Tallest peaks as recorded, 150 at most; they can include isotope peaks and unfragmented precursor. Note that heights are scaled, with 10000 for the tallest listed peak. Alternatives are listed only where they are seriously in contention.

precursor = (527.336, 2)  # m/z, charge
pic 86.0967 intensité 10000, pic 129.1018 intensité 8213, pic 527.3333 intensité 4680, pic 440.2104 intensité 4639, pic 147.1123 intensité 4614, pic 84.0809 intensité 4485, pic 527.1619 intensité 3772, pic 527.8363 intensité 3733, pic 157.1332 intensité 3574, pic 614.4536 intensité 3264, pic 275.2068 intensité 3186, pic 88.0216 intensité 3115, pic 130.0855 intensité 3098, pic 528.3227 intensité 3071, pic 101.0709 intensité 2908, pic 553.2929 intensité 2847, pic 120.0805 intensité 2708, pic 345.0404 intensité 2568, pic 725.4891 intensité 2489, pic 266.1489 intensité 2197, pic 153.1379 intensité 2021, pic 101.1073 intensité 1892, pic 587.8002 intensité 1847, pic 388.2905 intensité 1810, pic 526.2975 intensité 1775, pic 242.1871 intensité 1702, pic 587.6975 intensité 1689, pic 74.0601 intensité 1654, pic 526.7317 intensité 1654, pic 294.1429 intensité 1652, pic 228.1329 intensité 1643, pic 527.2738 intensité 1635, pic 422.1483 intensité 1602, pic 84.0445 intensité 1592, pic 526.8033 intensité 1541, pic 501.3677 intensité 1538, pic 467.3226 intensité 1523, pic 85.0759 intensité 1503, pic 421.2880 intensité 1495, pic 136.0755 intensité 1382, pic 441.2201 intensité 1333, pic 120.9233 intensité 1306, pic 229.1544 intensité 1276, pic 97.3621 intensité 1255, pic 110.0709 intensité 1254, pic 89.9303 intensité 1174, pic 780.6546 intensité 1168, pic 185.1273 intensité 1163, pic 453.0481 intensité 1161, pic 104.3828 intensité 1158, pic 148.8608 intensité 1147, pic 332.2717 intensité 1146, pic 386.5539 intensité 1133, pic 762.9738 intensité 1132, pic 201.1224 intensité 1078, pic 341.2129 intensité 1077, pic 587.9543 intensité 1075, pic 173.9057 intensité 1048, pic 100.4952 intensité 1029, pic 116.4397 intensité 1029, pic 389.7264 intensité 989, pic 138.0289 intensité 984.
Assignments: 86.10 -> imm L/I, 129.10 -> y1-H2O, 527.33 -> prec 2+, 440.21 -> b4, 147.11 -> y1, 84.08 -> imm K-NH3, 527.84 -> prec 2+ isotope, 614.45 -> y5, 275.21 -> y2, 130.09 -> y1-NH3, 101.07 -> imm Q, 553.29 -> b5, 725.49 -> y6-NH3, 101.11 -> imm K, 388.29 -> y3, 74.06 -> imm T, 294.14 -> b3-H2O, 84.04 -> a1, 501.37 -> y4, 421.29 -> y7 2+, 341.21 -> internal VQL
Assignment: [Gln->pyro-Glu]-QTVQLLIKK
ID confidence: secure, 99%
Modified residues: cyclisation to pyroglutamate on the N-terminus
Chemical formula: C49H88N12O13
Monoisotopic mass: 1052.6594 Da
Intensity explained: 52%
Bonds covered: 6 of 8
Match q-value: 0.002
Protein: Spectrin beta chain, non-erythrocytic 1 (SPTBN1, Q01082)
Neutral mass: 1052.657 Da
Residues the ladder does not order: Q1-T2, V3-Q4

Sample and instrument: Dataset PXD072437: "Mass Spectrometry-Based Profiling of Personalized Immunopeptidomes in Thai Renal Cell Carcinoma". Species: Homo sapiens. Sample conditions: material: kidney tumour tissue; clinical group: renal cell carcinoma; extract: HLA class I immunopeptides (W6/32 immunoprecipitation); fraction: 2. The peptides under study were measured in the absence of a protease digestion step. The data come from Q Exactive HF.